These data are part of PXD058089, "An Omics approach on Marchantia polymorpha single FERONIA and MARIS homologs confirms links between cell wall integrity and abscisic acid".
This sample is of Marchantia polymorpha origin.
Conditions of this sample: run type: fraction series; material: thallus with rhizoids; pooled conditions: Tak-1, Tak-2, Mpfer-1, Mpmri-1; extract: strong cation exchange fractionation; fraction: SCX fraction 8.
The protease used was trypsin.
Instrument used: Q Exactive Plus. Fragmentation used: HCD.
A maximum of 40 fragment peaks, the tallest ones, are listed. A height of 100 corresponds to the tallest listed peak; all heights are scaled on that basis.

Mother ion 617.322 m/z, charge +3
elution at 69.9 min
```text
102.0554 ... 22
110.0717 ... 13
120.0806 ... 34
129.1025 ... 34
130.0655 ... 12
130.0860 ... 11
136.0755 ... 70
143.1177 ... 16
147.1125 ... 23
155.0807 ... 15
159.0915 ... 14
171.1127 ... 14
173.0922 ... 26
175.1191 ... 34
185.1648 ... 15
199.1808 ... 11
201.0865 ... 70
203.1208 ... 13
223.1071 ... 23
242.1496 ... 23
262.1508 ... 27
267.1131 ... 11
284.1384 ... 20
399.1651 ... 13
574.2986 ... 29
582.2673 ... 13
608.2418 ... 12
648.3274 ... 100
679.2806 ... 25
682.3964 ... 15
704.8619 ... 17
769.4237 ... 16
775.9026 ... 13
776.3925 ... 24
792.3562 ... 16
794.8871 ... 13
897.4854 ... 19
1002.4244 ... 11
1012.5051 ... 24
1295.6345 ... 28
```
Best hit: AEVAALPWDGASGAPRPGK 99%
Modified residues: none; Molecular formula: C82H128N24O25; Theoretical neutral mass: 1848.9482 Da; Matched intensity: 57%; Backbone bonds with an ion: 9 of 18
Peak identities:
102.0554	imm. E
129.1025	y1-H2O
130.0860	y1-NH3
143.1177	internal VA-CO
147.1125	y1
155.0807	internal PG
159.0915	imm. W
171.1127	internal VA
173.0922	a2
201.0865	b2
242.1496	internal VAA
284.1384	internal PW
399.1651	internal PWD
648.3274	y13^2
682.3964	y7
704.8619	y14^2
769.4237	y8
775.9026	y16^2
897.4854	y10
1012.5051	y11
1295.6345	y13